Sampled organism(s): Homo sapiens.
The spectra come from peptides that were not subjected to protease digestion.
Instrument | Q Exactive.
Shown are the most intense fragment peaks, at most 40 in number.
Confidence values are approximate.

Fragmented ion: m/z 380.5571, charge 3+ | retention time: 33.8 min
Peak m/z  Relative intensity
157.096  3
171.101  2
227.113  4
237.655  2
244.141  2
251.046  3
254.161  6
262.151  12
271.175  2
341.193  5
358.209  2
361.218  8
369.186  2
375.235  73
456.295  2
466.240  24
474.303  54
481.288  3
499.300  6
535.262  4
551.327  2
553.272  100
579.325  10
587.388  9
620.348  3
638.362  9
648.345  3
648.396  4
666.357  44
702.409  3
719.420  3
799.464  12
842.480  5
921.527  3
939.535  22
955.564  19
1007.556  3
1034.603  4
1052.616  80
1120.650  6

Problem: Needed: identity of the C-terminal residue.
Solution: Leucine or isoleucine (L/I)

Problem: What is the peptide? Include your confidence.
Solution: SPRPDLVSRL, 0.99

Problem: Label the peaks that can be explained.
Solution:
- y3, 375.235
- y4, 474.303
- y4++, 237.655
- y5, 587.388
- y6, 702.409
- y7, 799.464
- y8, 955.564
- y9, 1052.616
- b3, 341.193
- b3++, 171.101
- b5, 553.272
- b6, 666.357
- y2-NH3, 271.175
- y3-NH3, 358.209
- y4-H2O, 456.295
- y9-H2O, 1034.603
- b5-H2O, 535.262
- b6-H2O, 648.345
- a2, 157.096
- a6, 638.362
- int. SR, 244.141
- int. PR, 254.161
- int. RPD, 369.186
- int. PRPD, 466.240
- int. PRPDL, 579.325

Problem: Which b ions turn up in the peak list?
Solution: b3, b5 and b6.

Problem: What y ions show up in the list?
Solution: y3, y4, y5, y6, y7, y8 and y9.